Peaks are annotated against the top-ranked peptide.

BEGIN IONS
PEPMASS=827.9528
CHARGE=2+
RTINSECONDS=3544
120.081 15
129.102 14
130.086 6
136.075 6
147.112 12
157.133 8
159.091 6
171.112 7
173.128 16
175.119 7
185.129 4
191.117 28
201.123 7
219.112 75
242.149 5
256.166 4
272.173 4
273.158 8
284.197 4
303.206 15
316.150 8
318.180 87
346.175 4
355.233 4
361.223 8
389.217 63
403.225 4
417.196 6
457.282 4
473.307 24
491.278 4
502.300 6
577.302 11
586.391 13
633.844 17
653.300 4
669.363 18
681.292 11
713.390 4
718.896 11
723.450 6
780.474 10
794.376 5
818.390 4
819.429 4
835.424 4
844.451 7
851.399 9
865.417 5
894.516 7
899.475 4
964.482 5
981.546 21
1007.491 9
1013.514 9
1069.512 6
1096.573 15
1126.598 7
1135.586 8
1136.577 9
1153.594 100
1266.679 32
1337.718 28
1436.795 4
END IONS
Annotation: y1 147.112, y3 303.206, y5 473.307, y6 586.391, y7 723.450, y8 780.474, y9 894.516, y10 981.546, y10++ 491.278, y11 1096.573, y12 1153.594, y12++ 577.302, y13 1266.679, y13++ 633.844, y14 1337.718, y14++ 669.363, y15 1436.795, y15++ 718.896, b2 219.112, b3 318.180, b4 389.217, b5 502.300, b11 1069.512, y1-H2O 129.102, y1-NH3 130.086, y12-H2O 1135.586, y12-NH3 1136.577, a2 191.117, a4 361.223, parent-NH3++ 819.429, internal AI-CO 157.133, internal VA 171.112, internal AI 185.129, internal AIG 242.149, internal VAI 284.197, imm F 120.081
Likeliest peptide: AFVAIGDSNGHIGLGVK, 0.99
Theoretical neutral mass: 1653.8839 Da
Matched intensity: 80%
Bonds covered: 13 of 16
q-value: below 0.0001
Protein's organism: Nasonia vitripennis
Neutral mass: 1653.891 Da
Residues whose order the peaks leave open: A1-F2, G13-L14, G15-V16

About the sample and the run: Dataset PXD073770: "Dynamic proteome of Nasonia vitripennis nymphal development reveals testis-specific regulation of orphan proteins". Sample from Nasonia vitripennis. Proteolysis: trypsin. Measurements were performed with Q Exactive HF as the instrument.